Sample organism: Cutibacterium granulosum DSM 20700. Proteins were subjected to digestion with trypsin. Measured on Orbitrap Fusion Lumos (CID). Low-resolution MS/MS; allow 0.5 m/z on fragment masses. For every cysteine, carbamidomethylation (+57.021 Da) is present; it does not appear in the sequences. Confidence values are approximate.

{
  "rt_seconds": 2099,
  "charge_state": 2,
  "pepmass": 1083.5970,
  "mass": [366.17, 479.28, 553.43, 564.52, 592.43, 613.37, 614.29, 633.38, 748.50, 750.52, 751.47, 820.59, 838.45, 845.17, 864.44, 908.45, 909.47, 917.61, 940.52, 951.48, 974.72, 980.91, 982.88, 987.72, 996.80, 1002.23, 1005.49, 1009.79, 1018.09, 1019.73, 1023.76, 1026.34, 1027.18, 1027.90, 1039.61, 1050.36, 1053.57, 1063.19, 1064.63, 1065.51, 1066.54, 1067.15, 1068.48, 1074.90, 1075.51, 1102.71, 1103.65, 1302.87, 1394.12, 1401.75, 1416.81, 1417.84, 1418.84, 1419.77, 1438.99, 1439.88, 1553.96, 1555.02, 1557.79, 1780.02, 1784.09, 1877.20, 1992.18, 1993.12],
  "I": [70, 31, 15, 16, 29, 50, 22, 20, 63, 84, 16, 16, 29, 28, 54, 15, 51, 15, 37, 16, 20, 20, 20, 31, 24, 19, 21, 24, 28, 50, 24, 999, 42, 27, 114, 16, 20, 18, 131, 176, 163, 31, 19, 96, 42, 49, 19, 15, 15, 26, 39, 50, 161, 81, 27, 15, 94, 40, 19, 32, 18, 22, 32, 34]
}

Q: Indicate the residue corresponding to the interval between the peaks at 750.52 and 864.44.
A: The gap amounts to 113.92; the matching residue is asparagine (N) at residue mass 114.04.

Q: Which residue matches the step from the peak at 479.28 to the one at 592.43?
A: Gap 113.15: leucine or isoleucine (L/I), residue mass 113.08.

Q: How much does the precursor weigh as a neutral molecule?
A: Applying (m/z − 1.00728) × 2 yields 2165.179 Da.

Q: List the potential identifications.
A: DHIILRPQEISNHPEVIR
Est. probability: 0.99

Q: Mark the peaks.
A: y17^2 (1026.34); y12 (1418.84); y9 (1064.63); precursor-18^2 (1074.90); b13 (1553.96); y6 (750.52); y12 M+1 (1419.77); b3 (366.17); b6 (748.50); y7 (864.44); y5 (613.37); b9 (1102.71); b13 M+1 (1555.02); b12 (1416.81); b17 M+1 (1993.12); b15 (1780.02); b17 (1992.18); b4 (479.28); b5 (592.43); y12-17 (1401.75); y5 M+1 (614.29); b9 M+1 (1103.65); y8 (951.48); y6 M+1 (751.47); b11 (1302.87)

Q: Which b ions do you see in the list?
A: b3, b4, b5, b6, b9, b11, b12, b13, b15 and b17.